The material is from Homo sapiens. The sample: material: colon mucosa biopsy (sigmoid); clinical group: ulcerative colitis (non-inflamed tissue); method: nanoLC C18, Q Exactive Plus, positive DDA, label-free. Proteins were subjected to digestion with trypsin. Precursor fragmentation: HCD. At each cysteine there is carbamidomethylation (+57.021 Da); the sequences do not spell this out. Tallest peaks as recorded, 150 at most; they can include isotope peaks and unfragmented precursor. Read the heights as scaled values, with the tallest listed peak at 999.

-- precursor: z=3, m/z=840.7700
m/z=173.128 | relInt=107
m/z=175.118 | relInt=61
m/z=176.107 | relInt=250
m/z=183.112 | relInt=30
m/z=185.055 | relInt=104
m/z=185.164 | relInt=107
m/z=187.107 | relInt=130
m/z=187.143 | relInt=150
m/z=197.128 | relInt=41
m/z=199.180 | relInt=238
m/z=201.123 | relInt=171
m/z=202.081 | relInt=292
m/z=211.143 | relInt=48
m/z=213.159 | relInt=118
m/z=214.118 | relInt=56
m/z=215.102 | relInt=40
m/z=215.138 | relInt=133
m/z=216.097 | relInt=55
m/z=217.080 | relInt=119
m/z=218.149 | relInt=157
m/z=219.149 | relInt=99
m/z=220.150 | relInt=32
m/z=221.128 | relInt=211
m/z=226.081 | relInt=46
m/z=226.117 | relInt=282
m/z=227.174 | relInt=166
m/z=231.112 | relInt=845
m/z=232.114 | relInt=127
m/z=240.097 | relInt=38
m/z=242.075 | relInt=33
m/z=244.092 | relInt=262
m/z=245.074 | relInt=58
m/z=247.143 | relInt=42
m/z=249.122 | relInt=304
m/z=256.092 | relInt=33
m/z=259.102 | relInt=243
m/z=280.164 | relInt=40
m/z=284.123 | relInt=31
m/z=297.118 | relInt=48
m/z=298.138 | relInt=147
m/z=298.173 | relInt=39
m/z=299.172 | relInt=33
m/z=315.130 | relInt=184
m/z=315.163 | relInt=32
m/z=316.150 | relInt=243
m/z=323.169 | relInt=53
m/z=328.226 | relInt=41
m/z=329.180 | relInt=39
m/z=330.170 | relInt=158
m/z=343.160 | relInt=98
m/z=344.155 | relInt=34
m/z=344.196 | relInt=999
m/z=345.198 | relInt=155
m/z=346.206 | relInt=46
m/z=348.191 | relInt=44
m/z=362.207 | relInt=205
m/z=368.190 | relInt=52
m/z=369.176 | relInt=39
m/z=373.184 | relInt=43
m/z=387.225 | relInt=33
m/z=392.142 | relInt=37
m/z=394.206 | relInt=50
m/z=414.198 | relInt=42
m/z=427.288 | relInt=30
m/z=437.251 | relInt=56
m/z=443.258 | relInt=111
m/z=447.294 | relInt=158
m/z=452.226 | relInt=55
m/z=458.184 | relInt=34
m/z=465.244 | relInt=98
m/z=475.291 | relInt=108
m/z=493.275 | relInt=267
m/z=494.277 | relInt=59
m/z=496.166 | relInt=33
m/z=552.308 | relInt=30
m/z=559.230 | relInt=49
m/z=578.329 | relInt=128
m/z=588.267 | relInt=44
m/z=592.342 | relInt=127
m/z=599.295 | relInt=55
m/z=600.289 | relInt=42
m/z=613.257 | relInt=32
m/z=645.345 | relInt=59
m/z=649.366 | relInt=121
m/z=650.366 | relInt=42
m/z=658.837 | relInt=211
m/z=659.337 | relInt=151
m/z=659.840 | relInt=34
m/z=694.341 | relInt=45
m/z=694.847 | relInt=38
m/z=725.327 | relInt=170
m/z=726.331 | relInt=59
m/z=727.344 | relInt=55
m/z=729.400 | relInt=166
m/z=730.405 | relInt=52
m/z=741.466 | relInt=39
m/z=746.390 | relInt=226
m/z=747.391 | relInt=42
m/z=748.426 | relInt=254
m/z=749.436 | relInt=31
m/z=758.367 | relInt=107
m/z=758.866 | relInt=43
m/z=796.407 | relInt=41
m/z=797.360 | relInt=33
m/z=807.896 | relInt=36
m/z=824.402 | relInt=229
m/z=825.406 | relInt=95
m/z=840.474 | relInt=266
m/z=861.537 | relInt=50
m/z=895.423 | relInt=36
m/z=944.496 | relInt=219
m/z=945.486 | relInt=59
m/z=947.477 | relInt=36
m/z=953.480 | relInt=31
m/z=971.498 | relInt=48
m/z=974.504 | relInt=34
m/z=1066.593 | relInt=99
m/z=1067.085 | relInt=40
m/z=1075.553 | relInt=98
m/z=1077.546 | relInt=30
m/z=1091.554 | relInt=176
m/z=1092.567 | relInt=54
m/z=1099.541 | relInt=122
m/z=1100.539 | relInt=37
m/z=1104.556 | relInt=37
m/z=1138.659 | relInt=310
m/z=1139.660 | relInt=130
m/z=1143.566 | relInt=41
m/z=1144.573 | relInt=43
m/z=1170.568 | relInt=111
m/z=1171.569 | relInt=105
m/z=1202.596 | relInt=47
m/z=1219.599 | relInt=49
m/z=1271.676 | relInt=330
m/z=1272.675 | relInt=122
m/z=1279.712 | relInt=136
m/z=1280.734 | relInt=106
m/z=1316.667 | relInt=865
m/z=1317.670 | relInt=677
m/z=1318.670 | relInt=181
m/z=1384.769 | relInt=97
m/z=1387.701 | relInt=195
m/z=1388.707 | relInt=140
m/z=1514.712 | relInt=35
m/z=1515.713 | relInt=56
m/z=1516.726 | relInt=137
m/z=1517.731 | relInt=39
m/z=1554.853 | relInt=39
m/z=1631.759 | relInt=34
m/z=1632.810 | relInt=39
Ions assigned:
* 218.149 = y2 +AK
* 346.206 = y3 +Q
* 493.275 = y4 +F
* 247.143 = y4 2+
* 592.342 = y5 +V
* 729.400 = y6 +H
* 944.496 = y8 +SQ
* 1091.554 = y9 +F
* 1219.599 = y10 +Q
* 1316.667 = y11 +P
* 658.837 = y11 2+
* 1387.701 = y12 +A
* 1516.726 = y13 +E
* 249.122 = b2 +FT
* 362.207 = b3 +L
* 475.291 = b4 +I
* 201.123 = y2-NH3
* 329.180 = y3-NH3
* 1202.596 = y10-NH3
* 231.112 = b2-H2O
* 344.196 = b3-H2O
* 221.128 = a2
* 447.294 = a4
* 297.118 = internal-NEA-H2O
* 298.138 = internal-EAP
* 315.130 = internal-NEA
* 316.150 = internal-VTD
* 343.160 = internal-VNE
* 373.184 = internal-PQF
* 414.198 = internal-VNEA
* 427.288 = internal-TLIV
* 452.226 = internal-SQHV
* 458.184 = internal-DVNE
* 232.114 = b2-H2O 13C
* 345.198 = b3-H2O 13C
* 494.277 = y4 13C
* 659.337 = y11 2+ 13C
* 659.840 = y11 2+ 13C2
* 730.405 = y6 13C
* 1092.567 = y9 13C
* 1317.670 = y11 13C
* 1318.670 = y11 13C2
* 1388.707 = y12 13C
* 1517.731 = y13 13C
Peptide matches:
1. FTLIVTDVNEAPQFSQHVFQAK picked at isotope +1: 90%
Modifications: none; Elemental formula: C116H175N29O34; Monoisotopic mass: 2518.2856 Da; Matched intensity: 47%; Bonds covered: 14 of 21; Protein match: Cadherin-17 (CDH17, Q12864); Organism: Homo sapiens; Neutral mass: 2519.288 Da (M+1 peak)